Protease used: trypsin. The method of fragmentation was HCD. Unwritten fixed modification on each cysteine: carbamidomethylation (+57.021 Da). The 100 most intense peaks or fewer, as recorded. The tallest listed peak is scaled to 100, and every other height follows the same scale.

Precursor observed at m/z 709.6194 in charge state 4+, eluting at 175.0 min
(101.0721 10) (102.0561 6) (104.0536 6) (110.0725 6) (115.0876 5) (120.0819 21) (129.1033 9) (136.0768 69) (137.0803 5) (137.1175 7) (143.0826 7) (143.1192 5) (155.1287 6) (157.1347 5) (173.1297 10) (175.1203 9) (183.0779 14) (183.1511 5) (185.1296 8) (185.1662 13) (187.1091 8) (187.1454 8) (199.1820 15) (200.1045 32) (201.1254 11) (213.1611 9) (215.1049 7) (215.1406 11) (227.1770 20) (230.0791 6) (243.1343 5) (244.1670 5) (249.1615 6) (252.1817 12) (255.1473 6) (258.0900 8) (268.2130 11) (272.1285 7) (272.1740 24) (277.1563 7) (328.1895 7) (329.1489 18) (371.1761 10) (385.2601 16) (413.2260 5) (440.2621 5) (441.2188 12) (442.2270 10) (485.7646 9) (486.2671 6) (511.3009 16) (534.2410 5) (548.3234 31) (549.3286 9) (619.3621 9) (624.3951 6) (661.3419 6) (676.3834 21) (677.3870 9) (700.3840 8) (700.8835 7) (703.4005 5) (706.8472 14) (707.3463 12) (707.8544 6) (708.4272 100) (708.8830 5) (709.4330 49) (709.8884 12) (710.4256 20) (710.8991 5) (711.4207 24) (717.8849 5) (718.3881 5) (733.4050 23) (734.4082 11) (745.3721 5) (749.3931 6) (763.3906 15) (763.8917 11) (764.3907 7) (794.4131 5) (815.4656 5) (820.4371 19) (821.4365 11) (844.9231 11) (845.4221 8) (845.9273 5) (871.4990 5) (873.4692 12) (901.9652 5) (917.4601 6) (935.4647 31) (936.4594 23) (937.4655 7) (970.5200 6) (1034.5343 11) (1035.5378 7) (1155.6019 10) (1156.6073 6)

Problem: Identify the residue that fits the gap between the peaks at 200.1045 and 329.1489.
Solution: The residue mass of glutamate (E) is 129.0426, which matches the gap of 129.0444.

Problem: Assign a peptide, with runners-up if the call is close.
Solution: AQEIAMQNRLPCIYLVDSGGAYLPR
Confidence: firm, 99%

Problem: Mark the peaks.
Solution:
175.12	y1
272.17	y2
385.26	y3
548.32	y4
619.36	y5
676.38	y6
733.41	y7
820.44	y8
935.46	y9
1034.53	y10
200.10	b2
329.15	b3
1155.60	b10
706.85	b12++
763.39	b13++
844.92	b14++
255.15	y2-NH3
917.46	y9-H2O
183.08	b2-NH3
157.13	internal IA-CO
185.13	internal IA
185.17	internal LV-CO
187.11	internal VD-CO
213.16	internal LV
215.10	internal VD
215.14	internal EI-CO
243.13	internal EI
249.16	internal IY-CO
277.16	internal IY
328.19	internal LVD
371.18	internal LPC
534.24	internal PCIY
101.07	immonium Q
102.06	immonium E
104.05	immonium M
136.08	immonium Y
137.08	immonium Y isotope
549.33	y4 isotope
677.39	y6 isotope
707.35	b12++ isotope
707.85	b12++ 2nd isotope
734.41	y7 isotope
763.89	b13++ isotope
764.39	b13++ 2nd isotope
821.44	y8 isotope
845.42	b14++ isotope
845.93	b14++ 2nd isotope
1035.54	y10 isotope
1156.61	b10 isotope

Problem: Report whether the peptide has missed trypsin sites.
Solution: It contains 1, located after R9.

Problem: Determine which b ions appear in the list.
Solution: b2, b3, b10, b12, b13 and b14.

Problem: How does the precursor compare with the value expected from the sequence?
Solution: Referenced to the computed m/z of 709.6125, the error is +9.8 ppm.